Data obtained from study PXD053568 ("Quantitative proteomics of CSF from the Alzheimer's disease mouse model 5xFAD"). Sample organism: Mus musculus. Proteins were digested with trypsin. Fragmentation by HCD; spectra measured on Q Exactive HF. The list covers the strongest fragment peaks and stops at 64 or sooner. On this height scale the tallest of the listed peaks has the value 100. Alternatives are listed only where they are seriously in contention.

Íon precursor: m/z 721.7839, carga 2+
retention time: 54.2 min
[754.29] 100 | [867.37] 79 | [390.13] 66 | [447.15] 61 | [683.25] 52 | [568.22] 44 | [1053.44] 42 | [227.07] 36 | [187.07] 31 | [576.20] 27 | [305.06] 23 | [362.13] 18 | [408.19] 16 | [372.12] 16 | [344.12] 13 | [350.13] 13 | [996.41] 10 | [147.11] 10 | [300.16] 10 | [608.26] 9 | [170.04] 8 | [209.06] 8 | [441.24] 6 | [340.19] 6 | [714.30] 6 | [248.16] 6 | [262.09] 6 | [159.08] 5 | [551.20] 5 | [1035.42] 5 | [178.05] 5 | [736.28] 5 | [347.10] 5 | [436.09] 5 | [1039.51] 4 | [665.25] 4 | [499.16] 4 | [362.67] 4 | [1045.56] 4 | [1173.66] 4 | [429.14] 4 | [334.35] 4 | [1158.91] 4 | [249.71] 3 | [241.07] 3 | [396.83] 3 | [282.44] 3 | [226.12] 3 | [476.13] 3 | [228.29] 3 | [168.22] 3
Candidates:
1. EN[Ammonia-loss]YGELADC[Carbamidomethyl]C[Carbamidomethyl]TK, probability 0.75
2. something else, probability 0.25
Precursor neutral mass: 1441.553 Da
Assignments:
[754.29] 100 "y6" | [867.37] 79 "y7" | [390.13] 66 "b3" | [447.15] 61 "b4" | [683.25] 52 "y5" | [568.22] 44 "y4" | [1053.44] 42 "y9" | [227.07] 36 "b2" | [187.07] 31 "internal GE" | [576.20] 27 "b5" | [305.06] 23 "n/a" | [362.13] 18 "a3" | [408.19] 16 "y3" | [372.12] 16 "b3-H2O" | [344.12] 13 "n/a" | [350.13] 13 "internal YGE" | [996.41] 10 "y8" | [147.11] 10 "y1" | [300.16] 10 "internal GEL" | [608.26] 9 "n/a" | [170.04] 8 "n/a" | [209.06] 8 "b2-H2O" | [441.24] 6 "n/a" | [340.19] 6 "n/a" | [714.30] 6 "n/a" | [248.16] 6 "y2" | [262.09] 6 "internal C[Carbamidomethyl]T" | [159.08] 5 "internal GE-CO" | [551.20] 5 "y4-NH3" | [1035.42] 5 "y9-H2O" | [178.05] 5 "n/a" | [736.28] 5 "y6-H2O" | [347.10] 5 "internal ADC[Carbamidomethyl]" | [436.09] 5 "internal DC[Carbamidomethyl]C[Carbamidomethyl]" | [1039.51] 4 "n/a" | [665.25] 4 "y5-H2O" | [499.16] 4 "n/a" | [362.67] 4 "n/a" | [1045.56] 4 "n/a" | [1173.66] 4 "n/a" | [429.14] 4 "b4-H2O" | [334.35] 4 "n/a" | [1158.91] 4 "n/a" | [249.71] 3 "n/a" | [241.07] 3 "n/a" | [396.83] 3 "n/a" | [282.44] 3 "n/a" | [226.12] 3 "n/a" | [476.13] 3 "n/a" | [228.29] 3 "n/a" | [168.22] 3 "n/a"